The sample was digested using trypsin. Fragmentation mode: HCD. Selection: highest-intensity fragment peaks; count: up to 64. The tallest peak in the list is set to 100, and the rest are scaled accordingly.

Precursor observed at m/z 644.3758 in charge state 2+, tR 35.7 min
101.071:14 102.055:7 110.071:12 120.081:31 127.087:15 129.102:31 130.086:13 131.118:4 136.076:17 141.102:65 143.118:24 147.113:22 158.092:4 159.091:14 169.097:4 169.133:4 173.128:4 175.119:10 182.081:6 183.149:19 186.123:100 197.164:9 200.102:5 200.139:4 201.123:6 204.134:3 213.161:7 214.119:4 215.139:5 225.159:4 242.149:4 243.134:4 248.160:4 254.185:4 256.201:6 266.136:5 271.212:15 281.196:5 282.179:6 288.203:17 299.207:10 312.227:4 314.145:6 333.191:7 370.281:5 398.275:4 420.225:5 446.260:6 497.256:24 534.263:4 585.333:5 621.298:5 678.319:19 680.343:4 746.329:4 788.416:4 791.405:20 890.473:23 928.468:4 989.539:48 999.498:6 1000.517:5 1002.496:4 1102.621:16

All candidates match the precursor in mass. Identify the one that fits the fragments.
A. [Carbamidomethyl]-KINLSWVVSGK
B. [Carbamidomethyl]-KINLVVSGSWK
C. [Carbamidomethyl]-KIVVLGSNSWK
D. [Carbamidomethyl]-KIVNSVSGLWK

C. Count of matched b and y ions: 6 for A, 7 for B, 13 for C and 8 for D.

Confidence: high
Peaks accounted for: 186.12 is b1; 989.54 is y9; 129.10 is y1-H2O; 890.47 is y8; 147.11 is y1; 791.41 is y7; 678.32 is y6; 1102.62 is y10; 271.21 is a2; 159.09 is imm(W); 130.09 is y1-NH3; 299.21 is b2; 333.19 is y2; 213.16 is int. IV; 282.18 is b2-NH3; 281.20 is b2-H2O; 420.23 is y3; 370.28 is a3; 621.30 is y5; 534.26 is y4; 398.28 is b3; 312.23 is int. IVV